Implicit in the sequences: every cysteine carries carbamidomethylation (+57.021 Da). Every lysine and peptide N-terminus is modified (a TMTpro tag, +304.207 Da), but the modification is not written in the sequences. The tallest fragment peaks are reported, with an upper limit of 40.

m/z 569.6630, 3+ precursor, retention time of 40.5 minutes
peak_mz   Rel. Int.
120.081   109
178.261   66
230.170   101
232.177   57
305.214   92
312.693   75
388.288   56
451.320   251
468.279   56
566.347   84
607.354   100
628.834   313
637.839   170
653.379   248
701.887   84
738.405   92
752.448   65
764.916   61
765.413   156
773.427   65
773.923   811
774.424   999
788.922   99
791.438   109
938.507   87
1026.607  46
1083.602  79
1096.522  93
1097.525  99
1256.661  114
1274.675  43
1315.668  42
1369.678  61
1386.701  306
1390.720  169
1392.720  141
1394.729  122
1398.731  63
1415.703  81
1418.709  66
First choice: YRPSFVSDK (0.99)
Modified residues: only the fixed ones | Elemental formula: C66[13C]14H125N15[15N]4O21 | Calculated monoisotopic mass: 1705.9649 Da | Intensity explained: 30% | Observed mass: 1705.967 Da | Order not shown by the fragments: P3-F5
Identified fragments: {"120.081": "Imm-F", "305.214": "cleaved tag", "312.693": "b2++", "451.320": "y1", "468.279": "b1", "566.347": "y2", "607.354": "b2-NH3", "628.834": "b8++", "653.379": "y3", "752.448": "y4", "791.438": "b4-NH3", "938.507": "b5-NH3", "1083.602": "y7", "1256.661": "b8"}

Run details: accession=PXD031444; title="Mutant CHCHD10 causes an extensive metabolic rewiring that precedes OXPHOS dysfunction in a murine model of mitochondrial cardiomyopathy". Origin (species): Mus musculus. Proteolytic enzyme: trypsin. The mass spectrometer used was Orbitrap Fusion Lumos, with HCD as the fragmentation method.